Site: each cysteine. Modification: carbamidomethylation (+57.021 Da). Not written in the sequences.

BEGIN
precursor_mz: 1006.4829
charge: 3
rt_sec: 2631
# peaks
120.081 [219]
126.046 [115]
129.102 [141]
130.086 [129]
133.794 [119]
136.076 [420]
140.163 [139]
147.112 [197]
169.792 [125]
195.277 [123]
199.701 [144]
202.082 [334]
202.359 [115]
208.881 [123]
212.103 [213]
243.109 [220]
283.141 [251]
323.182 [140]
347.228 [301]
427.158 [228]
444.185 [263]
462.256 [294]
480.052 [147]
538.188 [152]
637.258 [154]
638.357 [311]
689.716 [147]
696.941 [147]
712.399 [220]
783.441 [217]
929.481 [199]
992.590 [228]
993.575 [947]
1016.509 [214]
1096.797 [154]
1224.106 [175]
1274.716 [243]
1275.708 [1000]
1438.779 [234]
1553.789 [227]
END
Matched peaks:
  147.112 y1
  347.228 y3
  462.256 y4
  712.399 y6
  783.441 y7
  993.575 y9
  1275.708 y12
  638.357 y12 2+
  1438.779 y13
  1553.789 y14
  202.082 b2
  444.185 b4
  129.102 y1-H2O
  130.086 y1-NH3
  427.158 b4-NH3
  212.103 int(PN)
  243.109 int(NQ)
  283.141 int(PNA)
  120.081 imm(F)
  136.076 imm(Y)
Candidate: SNNQQVM(+15.99)EQFLEDYPNAPLAHIN(+0.98)SIK, 90%
Bond coverage: 11 of 25 | Order taken from the database: S1-N2, N3-Q4, Q5-E12, P15-A17, P18-L19, H21-I22, S24-I25

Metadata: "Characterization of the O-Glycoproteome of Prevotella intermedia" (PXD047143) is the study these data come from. Derived from Prevotella intermedia ATCC 25611 = DSM 20706. Recorded for this sample: strain: ATCC 25611. The digesting enzyme was trypsin. Acquisition instrument: Orbitrap Fusion Lumos.